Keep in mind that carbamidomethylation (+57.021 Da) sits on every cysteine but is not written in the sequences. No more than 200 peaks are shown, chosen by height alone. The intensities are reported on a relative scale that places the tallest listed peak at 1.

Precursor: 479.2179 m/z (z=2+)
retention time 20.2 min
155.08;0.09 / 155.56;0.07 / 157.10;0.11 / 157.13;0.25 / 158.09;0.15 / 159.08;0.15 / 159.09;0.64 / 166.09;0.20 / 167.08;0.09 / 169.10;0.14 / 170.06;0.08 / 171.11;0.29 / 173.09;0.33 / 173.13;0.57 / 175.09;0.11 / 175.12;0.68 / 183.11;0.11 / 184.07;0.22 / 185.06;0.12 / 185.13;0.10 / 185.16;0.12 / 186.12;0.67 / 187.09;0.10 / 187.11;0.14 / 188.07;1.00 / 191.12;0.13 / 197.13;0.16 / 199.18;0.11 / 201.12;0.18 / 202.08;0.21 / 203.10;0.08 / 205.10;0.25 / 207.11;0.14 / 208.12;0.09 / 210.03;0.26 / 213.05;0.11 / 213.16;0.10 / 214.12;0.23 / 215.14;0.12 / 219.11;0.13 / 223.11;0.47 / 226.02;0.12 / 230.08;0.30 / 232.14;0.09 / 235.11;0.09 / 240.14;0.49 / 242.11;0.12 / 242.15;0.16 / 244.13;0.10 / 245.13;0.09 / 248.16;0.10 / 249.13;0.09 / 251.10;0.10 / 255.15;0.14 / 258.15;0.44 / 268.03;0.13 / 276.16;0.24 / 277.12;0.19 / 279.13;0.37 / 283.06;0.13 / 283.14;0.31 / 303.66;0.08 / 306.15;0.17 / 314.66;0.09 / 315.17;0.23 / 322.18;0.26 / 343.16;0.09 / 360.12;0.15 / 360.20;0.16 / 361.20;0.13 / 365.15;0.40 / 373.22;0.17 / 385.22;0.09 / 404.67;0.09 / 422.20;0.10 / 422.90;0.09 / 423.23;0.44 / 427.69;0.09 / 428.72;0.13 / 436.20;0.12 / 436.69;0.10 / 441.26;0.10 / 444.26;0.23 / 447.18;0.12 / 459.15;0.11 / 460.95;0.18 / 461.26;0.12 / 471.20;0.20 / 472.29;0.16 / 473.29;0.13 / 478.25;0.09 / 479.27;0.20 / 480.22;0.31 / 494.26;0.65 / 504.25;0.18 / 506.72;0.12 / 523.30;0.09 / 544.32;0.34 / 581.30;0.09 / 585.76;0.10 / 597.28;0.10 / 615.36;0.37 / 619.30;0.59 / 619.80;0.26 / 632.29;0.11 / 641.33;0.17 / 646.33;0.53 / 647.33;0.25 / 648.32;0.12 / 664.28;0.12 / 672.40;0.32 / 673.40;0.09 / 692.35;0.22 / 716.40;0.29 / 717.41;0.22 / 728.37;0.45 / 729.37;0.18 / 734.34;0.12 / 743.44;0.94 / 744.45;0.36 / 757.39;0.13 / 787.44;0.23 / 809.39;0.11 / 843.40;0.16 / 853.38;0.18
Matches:
1. NDSFAFEK	very likely, 90%
Modifications: none
Elemental formula: C43H60N10O15
Precursor mass error: -2.8 ppm
Intensity explained: 13%
Bonds covered: 6 of 7
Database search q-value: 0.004
Observed mass: 956.421 Da
Assigned peaks: 494.26: y4; 728.37: y6; 258.15: y2-H2O; 423.23: y3; 230.08: b2; 276.16: y2; 202.08: a2; 729.37: y6 13C; 641.33: y5; 843.40: y7; 664.28: b6-H2O; 213.05: b2-NH3; 422.20: y7^2+

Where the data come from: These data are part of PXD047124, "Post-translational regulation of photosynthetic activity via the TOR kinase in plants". Biological source: Nicotiana benthamiana. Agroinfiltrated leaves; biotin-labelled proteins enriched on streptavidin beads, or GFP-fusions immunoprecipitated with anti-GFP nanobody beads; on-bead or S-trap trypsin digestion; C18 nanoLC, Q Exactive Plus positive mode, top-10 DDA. Sample details: material: leaf; treatment: biotin labelling; time: 30 min; extract: streptavidin enrichment of biotinylated proteins. The proteins were cleaved with trypsin. How were the ions fragmented? By HCD.